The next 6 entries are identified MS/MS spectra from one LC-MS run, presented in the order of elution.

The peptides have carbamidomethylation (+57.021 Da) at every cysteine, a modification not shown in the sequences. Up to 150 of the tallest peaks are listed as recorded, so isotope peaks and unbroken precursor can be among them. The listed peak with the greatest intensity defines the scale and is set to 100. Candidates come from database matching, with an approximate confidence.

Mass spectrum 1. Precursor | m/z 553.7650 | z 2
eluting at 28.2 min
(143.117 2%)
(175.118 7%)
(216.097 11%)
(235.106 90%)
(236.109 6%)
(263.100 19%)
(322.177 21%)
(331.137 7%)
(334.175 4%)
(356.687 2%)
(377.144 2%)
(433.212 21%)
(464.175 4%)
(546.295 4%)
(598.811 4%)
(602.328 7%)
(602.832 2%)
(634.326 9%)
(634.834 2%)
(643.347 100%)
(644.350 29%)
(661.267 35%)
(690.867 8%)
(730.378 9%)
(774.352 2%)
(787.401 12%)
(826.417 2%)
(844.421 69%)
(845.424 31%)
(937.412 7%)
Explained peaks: y1 (175.12), a2 (235.11), a2 isotope (236.11), b2 (263.10), y6++ (322.18), y7-H2O++ (356.69), b4 (377.14), y4 (433.21), b5 (464.18), y5 (546.30), y6 (643.35), y6 isotope (644.35), y7 (730.38), y8 (787.40), y9-H2O (826.42), y9 (844.42), y9 isotope (845.42)
Top candidate: DFGGSPIGNSR
Estimated probability: 99%
Elemental formula: C46H71N15O17; Bond coverage: 7 of 10

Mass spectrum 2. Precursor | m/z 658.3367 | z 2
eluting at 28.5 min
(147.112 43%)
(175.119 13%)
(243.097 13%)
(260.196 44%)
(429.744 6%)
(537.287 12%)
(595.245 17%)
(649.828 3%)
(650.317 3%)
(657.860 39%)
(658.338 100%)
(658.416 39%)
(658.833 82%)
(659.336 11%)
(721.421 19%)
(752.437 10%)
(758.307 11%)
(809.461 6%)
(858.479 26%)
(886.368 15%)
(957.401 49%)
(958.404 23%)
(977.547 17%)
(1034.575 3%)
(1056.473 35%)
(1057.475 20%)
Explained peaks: y1 (147.11), b2 (243.10), y2 (260.20), y7++ (429.74), y9++ (537.29), b5 (595.25), y6 (721.42), b6 (758.31), y7 (858.48), b7 (886.37), b8 (957.40), b8 isotope (958.40), b9 (1056.47), b9 isotope (1057.48)
Top candidate: (ac)-AESQHYQAVIK
Estimated probability: 99%
Elemental formula: C58H90N16O19; Bond coverage: 8 of 10

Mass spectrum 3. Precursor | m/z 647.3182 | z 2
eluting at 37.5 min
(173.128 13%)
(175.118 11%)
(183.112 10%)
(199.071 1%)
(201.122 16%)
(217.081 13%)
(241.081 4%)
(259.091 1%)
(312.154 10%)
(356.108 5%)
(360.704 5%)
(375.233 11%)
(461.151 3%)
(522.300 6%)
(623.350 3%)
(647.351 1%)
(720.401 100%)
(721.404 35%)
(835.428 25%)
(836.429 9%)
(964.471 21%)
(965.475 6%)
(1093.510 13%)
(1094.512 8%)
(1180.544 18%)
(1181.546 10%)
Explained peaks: a2 (173.13), y1 (175.12), b2-H2O (183.11), SE-H2O internal (199.07), b2 (201.12), SE internal (217.08), EE-H2O internal (241.08), EE internal (259.09), b3-H2O (312.15), y6++ (360.70), y3 (375.23), SEED internal (461.15), y4 (522.30), y5 (623.35), y6 (720.40), y6 isotope (721.40), y7 (835.43), y7 isotope (836.43), y8 (964.47), y8 isotope (965.48), y9 (1093.51), y9 isotope (1094.51), y10 (1180.54), y10 isotope (1181.55)
Top candidate: LSEEDPTFTVR
Estimated probability: 99%
Elemental formula: C56H88N14O21; Bond coverage: 9 of 10

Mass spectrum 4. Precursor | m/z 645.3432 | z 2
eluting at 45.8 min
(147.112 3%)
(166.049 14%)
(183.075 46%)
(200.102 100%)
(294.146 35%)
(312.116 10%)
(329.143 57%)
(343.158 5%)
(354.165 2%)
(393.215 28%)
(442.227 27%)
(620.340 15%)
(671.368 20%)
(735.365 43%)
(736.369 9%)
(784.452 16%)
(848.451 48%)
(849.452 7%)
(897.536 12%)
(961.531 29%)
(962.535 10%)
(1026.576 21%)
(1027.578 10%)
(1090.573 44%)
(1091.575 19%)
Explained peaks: y1 (147.11), b2-NH3 (183.08), b2 (200.10), y2 (294.15), b3-NH3 (312.12), b3 (329.14), IDN internal (343.16), y3 (393.22), b4 (442.23), y5 (620.34), y6-CH4SO (671.37), y6 (735.37), y6 isotope (736.37), y7-CH4SO (784.45), y7 (848.45), y7 isotope (849.45), y8-CH4SO (897.54), y8 (961.53), y8 isotope (962.54), y9-CH4SO (1026.58), y9-CH4SO isotope (1027.58), y9 (1090.57), y9 isotope (1091.58)
Top candidate: AQELIDNIVM(ox)K
Estimated probability: 99%
Elemental formula: C55H96N14O19S; Bond coverage: 8 of 10

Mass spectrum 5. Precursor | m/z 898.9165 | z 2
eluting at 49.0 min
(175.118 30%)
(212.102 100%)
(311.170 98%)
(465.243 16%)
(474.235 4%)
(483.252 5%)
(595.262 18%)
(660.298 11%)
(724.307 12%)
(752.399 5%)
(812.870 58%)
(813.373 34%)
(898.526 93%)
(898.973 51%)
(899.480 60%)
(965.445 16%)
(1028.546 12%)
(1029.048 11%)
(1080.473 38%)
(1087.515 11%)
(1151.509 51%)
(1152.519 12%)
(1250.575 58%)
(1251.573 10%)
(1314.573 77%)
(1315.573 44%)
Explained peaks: y1 (175.12), PN internal (212.10), PNV internal (311.17), b5-H2O (465.24), PNVY internal (474.24), b5 (483.25), y4 (595.26), PNVYAD internal (660.30), y5 (724.31), y13++ (812.87), y13++ isotope (813.37), y7 (965.45), y8 (1080.47), y9-CH4SO (1087.52), y9 (1151.51), y9 isotope (1152.52), y10-CH4SO (1250.58), y10-CH4SO isotope (1251.57), y10 (1314.57), y10 isotope (1315.57)
Top candidate: ATPNVYADQIEWM(ox)SR
Estimated probability: 98%
Elemental formula: C78H117N21O26S; Bond coverage: 8 of 14

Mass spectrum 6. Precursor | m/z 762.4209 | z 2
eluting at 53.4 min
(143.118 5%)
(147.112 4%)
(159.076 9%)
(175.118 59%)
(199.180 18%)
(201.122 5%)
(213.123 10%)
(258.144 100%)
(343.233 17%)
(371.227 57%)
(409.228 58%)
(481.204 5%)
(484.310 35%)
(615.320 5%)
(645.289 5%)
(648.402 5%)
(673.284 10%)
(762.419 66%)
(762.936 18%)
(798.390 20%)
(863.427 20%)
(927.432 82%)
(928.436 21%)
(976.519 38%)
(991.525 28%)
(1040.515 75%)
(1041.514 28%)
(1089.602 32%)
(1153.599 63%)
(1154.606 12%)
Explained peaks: b2 (159.08), y1 (175.12), b3 (258.14), a4 (343.23), b4 (371.23), y3 (409.23), b5 (484.31), y6 (798.39), y7 (927.43), y7 isotope (928.44), y8-CH4SO (976.52), y8 (1040.52), y8 isotope (1041.51), y9-CH4SO (1089.60), y9 (1153.60), y9 isotope (1154.61)
Top candidate: TGVILIEEM(ox)LPHR
Estimated probability: 90%
Elemental formula: C67H114N18O20S; Bond coverage: 8 of 12

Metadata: Proteins were proteolysed with trypsin. Mass spectrometer used: Q Exactive.